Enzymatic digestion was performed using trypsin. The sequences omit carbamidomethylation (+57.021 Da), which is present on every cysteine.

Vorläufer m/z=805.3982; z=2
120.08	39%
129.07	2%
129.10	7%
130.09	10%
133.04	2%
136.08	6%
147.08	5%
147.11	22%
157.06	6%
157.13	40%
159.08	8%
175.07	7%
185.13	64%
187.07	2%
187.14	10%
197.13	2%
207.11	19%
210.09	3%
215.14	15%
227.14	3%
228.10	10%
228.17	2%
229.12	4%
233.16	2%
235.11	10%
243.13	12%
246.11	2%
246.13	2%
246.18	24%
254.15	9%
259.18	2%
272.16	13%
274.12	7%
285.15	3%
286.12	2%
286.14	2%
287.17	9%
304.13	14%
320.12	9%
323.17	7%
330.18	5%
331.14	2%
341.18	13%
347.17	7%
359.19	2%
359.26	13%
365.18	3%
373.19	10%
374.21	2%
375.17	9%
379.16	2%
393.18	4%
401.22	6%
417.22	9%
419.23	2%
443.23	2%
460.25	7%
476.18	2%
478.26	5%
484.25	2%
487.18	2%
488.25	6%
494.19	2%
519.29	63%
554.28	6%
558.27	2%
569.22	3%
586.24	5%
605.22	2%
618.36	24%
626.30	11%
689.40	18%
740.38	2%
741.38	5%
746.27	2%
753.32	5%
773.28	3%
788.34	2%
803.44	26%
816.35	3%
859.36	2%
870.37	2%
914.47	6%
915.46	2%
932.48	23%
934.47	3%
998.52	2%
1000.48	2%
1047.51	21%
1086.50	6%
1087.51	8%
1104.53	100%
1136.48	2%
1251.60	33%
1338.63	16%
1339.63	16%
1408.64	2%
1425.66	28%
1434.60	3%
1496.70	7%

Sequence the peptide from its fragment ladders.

At charge 2+, a precursor m/z of 805.3982 gives a neutral mass of 1608.782 Da.

The y-ion series, read from the C-terminus, with a start of 19.018 (water plus a proton):
y1 147.11: +128.09 = K
y2 246.18: +99.07 = V
y3 359.26: +113.08 = L/I
y4 519.29: +160.03 = C(+57.02)
y5 618.36: +99.07 = V
y6 689.40: +71.04 = A
y7 803.44: +114.04 = N
y8 932.48: +129.04 = E
y9 1047.51: +115.03 = D
y10 1104.53: +57.02 = G
y11 1251.60: +147.07 = F
y12 1338.63: +87.03 = S
y13 1425.66: +87.03 = S
y14 1496.70: +71.04 = A
Delta mass, final y ion to intact peptide (MH+): 113.09 = L/I

Reading the b ions from the N-terminus, with a proton (1.007) as the start:
b2 185.13: +184.12 = a gap that may be A + L/I (this step gives no order)
b3 272.16: +87.03 = S
b4 359.19: +87.03 = S

IASSFGDENAVCIVK matches; calculated mass 1608.782 Da. The mass differences alone cannot distinguish L from I.

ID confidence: high
Annotated peaks: 120.08 [immonium F], 129.10 [y(1)-H2O+], 130.09 [y(1)-NH3+], 133.04 [immonium C(cam)], 147.08 [SS-CO internal], 147.11 [y(1)+], 157.06 [SS-H2O internal], 157.13 [a(2)+], 159.08 [AS internal], 175.07 [SS internal], 185.13 [b(2)+], 207.11 [SF-CO internal], 228.10 [ASS-H2O internal], 228.17 [y(2)-H2O+], 235.11 [SF internal], 246.11 [ASS internal], 246.13 [CI-CO internal], 246.18 [y(2)+], 254.15 [b(3)-H2O+], 272.16 [b(3)+], 274.12 [CI internal], 285.15 [NAV internal], 320.12 [FGD internal], 331.14 [AVC internal], 341.18 [b(4)-H2O+], 359.19 [b(4)+], 359.26 [y(3)+], 373.19 [VCI internal], 379.16 [SSFG internal], 393.18 [ASSF internal], 488.25 [b(5)-H2O+], 519.29 [y(4)+], 618.36 [y(5)+], 626.30 [y(11)++], 689.40 [y(6)+], 803.44 [y(7)+], 914.47 [y(8)-H2O+], 915.46 [y(8)-NH3+], 932.48 [y(8)+], 1047.51 [y(9)+], 1087.51 [y(10)-NH3+], 1104.53 [y(10)+], 1251.60 [y(11)+], 1338.63 [y(12)+], 1339.63 [y(12)+ isotope], 1408.64 [y(13)-NH3+], 1425.66 [y(13)+], 1496.70 [y(14)+]
Probably co-isolated: ELVEGFYAAGECSCVSVHGANR (3+), giving 243.13 [b(2)+], 417.22 [y(4)+], 554.28 [y(5)+], 740.38 [y(7)+], 1086.50 [y(10)+]